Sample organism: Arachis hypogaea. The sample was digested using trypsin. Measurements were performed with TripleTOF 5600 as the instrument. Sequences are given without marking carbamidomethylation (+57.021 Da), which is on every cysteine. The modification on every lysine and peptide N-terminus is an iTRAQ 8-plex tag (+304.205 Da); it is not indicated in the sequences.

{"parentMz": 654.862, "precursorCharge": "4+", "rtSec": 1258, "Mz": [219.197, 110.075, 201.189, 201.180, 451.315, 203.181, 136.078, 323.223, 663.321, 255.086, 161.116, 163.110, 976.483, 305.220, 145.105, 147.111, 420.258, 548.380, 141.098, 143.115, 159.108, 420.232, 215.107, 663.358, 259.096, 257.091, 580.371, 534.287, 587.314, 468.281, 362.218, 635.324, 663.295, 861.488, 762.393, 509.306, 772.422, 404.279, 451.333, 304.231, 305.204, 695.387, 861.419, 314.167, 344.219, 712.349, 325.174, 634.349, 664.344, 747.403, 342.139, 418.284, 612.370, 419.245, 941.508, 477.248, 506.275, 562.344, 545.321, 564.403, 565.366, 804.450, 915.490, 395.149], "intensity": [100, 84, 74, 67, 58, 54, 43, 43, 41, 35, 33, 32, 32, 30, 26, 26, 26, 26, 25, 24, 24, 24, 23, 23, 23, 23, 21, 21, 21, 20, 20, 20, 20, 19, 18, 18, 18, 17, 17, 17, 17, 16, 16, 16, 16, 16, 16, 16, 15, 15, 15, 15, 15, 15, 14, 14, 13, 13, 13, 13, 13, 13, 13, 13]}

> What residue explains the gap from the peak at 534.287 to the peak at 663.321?
A residue mass of 129.043, that of glutamate (E), matches the observed gap of 129.034.

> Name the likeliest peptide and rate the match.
{"DNEVVDVVTKDDVEK": "99%"}

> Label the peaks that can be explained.
y1 = 451.315 | y2 = 580.371 | b1 = 420.232 | b2 = 534.287 | b3 = 663.321 | b4 = 762.393 | b6 = 976.483 | y2-18 = 562.344 | a2 = 506.275 | a3 = 635.324

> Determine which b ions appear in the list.
b1, b2, b3, b4 and b6.

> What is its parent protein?
Inosine-5'-monophosphate dehydrogenase (Ahy_A02g006598, A0A445EAD2), residues 202 to 216 (not unique: other genes encoding it, 2).

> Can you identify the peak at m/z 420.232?
mz=420.232; ion=b1; description=the first residue (D), charge 1+

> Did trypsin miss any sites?
No cut occurred after K10, so the count is 1.